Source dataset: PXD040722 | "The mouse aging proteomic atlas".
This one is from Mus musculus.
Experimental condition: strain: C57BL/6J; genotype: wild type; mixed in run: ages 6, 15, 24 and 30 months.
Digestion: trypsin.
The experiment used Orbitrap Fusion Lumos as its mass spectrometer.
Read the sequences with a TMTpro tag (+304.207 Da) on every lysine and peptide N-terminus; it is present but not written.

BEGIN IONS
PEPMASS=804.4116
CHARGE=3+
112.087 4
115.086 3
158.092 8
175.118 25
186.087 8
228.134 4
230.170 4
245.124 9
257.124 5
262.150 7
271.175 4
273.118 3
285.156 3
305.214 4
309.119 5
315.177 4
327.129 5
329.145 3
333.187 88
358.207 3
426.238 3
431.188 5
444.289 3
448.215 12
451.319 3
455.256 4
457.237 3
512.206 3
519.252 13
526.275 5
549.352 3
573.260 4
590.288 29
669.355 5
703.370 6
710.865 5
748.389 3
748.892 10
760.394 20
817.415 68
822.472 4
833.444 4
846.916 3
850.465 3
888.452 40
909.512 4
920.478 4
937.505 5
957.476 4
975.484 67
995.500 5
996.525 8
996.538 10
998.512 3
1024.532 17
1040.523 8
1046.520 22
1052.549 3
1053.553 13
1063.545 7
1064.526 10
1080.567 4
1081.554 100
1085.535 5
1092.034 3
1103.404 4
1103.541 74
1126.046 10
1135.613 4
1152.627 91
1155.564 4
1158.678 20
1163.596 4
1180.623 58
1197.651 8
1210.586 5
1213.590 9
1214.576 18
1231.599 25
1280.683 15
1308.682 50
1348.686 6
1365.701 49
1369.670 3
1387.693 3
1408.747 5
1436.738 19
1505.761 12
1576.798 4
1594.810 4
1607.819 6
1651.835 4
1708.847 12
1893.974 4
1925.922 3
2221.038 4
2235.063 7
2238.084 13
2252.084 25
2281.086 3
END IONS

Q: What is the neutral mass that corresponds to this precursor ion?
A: The m/z less the proton mass (1.00728), all multiplied by 3, is 2410.213 Da.

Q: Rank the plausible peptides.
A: RAGSSSGSGVQGTSAGGLAADASR (confidence 0.98)

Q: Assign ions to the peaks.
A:
ion	m/z
y(3)	333.187
y(9)	817.415
y(11)	975.484
y(10)	888.452
y(6)	590.288
y(1)	175.118
y(8)	760.394
b(13)	1436.738
y(5)	519.252
b(17)	1708.847
y(4)	448.215
b(14)-H2O	1505.761
y(2)-NH3	245.124
y(1)-NH3	158.092
int. AGG	186.087
y(2)	262.150
y(7)	703.370
y(4)-NH3	431.188
a(13)	1408.747
b(9) 2+	526.275
b(16)	1651.835
intact tag	305.214
b(15)	1594.810
y(11)-H2O	957.476
y(6)-NH3	573.260
a(6)	822.472
int. GGL	228.134
b(15)-H2O	1576.798
y(3)-H2O	315.177
b(6)-NH3	833.444
Imm-R-NH3	112.087
int. SAGG	273.118
int. GVQ	285.156
int. AADA	329.145
b(6)	850.465

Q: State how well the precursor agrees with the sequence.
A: The calculated m/z is 804.4113, so the error is +0.3 ppm.